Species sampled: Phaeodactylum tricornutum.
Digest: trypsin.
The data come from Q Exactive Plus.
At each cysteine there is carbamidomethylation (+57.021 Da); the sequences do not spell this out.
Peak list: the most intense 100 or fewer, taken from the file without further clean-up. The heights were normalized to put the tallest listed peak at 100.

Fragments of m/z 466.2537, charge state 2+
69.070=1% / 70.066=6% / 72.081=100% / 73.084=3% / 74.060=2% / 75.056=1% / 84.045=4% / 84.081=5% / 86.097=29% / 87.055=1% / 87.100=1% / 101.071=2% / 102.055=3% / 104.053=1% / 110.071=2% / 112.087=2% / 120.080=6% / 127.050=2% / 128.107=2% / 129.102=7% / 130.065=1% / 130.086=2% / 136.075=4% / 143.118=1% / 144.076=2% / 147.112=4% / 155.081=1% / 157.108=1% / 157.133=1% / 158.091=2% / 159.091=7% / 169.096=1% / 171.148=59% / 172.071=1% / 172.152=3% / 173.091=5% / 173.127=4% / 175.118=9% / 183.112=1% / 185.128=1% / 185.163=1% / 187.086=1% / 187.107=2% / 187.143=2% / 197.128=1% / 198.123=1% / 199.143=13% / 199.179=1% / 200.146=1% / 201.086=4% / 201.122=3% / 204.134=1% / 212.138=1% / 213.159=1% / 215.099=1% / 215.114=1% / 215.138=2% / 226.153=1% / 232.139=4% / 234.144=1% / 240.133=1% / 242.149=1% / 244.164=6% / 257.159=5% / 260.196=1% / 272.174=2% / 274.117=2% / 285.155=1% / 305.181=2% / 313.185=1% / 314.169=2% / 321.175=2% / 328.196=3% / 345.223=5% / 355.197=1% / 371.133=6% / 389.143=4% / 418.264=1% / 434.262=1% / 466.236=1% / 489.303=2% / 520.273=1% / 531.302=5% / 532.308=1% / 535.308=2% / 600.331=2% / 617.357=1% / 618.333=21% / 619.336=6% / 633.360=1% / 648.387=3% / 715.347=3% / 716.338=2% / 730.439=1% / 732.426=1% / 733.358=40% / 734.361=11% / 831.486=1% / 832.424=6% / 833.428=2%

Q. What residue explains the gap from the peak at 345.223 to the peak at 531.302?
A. A gap of 186.079 fits tryptophan (W), residue mass 186.079.

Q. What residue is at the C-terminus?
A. Arginine (R)

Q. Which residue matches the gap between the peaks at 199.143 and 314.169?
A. The distance between the peaks is 115.026, which fits the residue mass of aspartate (D), 115.027.

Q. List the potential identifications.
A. VVDSWIGR
Match probability: 99%

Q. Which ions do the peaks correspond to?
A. 175.118: y(1) +R | 232.139: y(2) +G | 345.223: y(3) +I | 531.302: y(4) +W | 618.333: y(5) +S | 733.358: y(6) +D | 832.424: y(7) +V | 199.143: b(2) +VV | 314.169: b(3) +D | 157.108: y(1)-H2O | 158.091: y(1)-NH3 | 215.114: y(2)-NH3 | 328.196: y(3)-NH3 | 715.347: y(6)-H2O | 716.338: y(6)-NH3 | 171.148: a(2) | 187.107: internal VD-CO | 215.099: internal VD | 274.117: internal SW | 371.133: internal DSW-H2O | 389.143: internal DSW | 72.081: imm V | 86.097: imm L/I | 112.087: imm R-NH3 | 159.091: imm W | 73.084: imm V isotope | 87.100: imm L/I isotope | 172.152: a(2) isotope | 200.146: b(2) isotope | 532.308: y(4) isotope | 619.336: y(5) isotope | 734.361: y(6) isotope | 833.428: y(7) isotope

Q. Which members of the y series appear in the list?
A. y1, y2, y3, y4, y5, y6 and y7.